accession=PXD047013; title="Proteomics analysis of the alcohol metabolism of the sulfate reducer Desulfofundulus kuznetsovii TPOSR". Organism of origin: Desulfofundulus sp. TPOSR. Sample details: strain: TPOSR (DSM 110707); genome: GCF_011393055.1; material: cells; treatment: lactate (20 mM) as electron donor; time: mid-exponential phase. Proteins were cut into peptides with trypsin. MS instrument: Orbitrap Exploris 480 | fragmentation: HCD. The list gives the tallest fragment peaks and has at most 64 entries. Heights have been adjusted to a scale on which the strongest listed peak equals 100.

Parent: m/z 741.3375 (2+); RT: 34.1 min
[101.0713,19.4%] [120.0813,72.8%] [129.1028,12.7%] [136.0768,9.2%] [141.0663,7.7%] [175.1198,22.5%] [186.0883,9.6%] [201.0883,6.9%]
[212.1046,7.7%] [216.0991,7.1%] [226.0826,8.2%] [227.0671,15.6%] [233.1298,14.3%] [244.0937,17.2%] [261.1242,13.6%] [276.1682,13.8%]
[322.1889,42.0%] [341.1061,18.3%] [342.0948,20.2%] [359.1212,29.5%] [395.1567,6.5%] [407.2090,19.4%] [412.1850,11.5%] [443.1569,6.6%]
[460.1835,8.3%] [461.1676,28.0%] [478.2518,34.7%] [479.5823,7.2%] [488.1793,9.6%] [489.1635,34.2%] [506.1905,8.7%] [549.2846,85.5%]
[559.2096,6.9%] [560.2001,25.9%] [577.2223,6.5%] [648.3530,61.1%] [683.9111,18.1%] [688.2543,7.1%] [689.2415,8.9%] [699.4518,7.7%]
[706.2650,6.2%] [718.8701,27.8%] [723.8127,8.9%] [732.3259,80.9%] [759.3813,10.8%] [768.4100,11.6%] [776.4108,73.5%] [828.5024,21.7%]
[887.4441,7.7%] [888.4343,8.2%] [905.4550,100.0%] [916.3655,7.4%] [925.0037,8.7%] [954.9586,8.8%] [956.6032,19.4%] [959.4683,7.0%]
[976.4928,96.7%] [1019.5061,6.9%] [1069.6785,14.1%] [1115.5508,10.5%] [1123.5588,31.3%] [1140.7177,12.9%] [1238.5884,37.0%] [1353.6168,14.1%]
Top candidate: QDDFAEQVAAMT[Formyl]K, highly likely, 85%
Precursor error: +6.8 ppm; Intensity explained: 69%; Bonds covered: 8 of 12; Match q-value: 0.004
Assigned peaks:
905.4550,y8
976.4928,y9
549.2846,y5
732.3259,prec-H2O 2+
776.4108,y7
120.0813,F immonium
648.3530,y6
1238.5884,y11
489.1635,b4-NH3
1123.5588,y10
359.1212,b3
560.2001,b5-NH3
342.0948,b3-NH3
101.0713,a1
341.1061,b3-H2O
244.0937,b2
227.0671,b2-NH3
1353.6168,y12
129.1028,y1-H2O
759.3813,y7-NH3
488.1793,b4-H2O
689.2415,b6-NH3
506.1905,b4
888.4343,y8-NH3
226.0826,b2-H2O
887.4441,y8-H2O
916.3655,b8-NH3
688.2543,b6-H2O
216.0991,a2
959.4683,y9-NH3
559.2096,b5-H2O
201.0883,int AE
577.2223,b5
706.2650,b6